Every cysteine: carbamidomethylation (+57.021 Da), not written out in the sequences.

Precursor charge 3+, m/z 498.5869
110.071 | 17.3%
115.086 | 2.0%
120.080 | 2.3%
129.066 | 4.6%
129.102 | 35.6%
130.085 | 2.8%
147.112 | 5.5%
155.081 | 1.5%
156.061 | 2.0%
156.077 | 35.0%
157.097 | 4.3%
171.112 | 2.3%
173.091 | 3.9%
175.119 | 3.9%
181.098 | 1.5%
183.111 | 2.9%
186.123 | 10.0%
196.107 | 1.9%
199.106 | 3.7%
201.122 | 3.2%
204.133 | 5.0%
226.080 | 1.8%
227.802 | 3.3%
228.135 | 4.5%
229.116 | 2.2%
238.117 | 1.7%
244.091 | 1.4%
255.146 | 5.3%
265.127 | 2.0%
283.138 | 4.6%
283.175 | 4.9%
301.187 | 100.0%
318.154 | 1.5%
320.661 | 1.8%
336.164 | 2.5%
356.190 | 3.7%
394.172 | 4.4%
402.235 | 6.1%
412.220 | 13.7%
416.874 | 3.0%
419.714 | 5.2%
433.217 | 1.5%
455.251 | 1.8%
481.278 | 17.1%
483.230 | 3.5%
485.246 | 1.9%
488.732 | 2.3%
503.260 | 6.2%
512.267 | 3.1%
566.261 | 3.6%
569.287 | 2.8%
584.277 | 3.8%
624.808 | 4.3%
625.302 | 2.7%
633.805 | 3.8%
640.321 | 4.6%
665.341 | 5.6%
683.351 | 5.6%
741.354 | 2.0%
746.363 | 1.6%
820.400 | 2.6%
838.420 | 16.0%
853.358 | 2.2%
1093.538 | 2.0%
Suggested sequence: AGVENGKPTHFTVH
Assignment confidence: 0.99
Mass error: -2.3 ppm
Explained intensity: 34%
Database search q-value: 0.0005
Precursor neutral mass: 1492.739 Da
Fragment annotation:
156.077  y1
110.071  immonium H
838.420  y7
503.260  y4
683.351  y12++
255.146  y2
419.714  y7++
283.175  internal-GKP
129.066  b2
640.321  y5
228.135  b3
624.808  y11-H2O++
633.805  y11++
356.190  y3
512.267  y9++
569.287  y10++
625.302  y11-NH3++
820.400  y7-H2O
336.164  internal-PTH
120.080  immonium F
741.354  y6
485.246  y4-H2O
320.661  y5++
318.154  internal-PTH-H2O

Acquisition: The sample is from Mus musculus. Cleaved with trypsin. The instrument was Orbitrap Exploris 480, and the fragmentation method was HCD.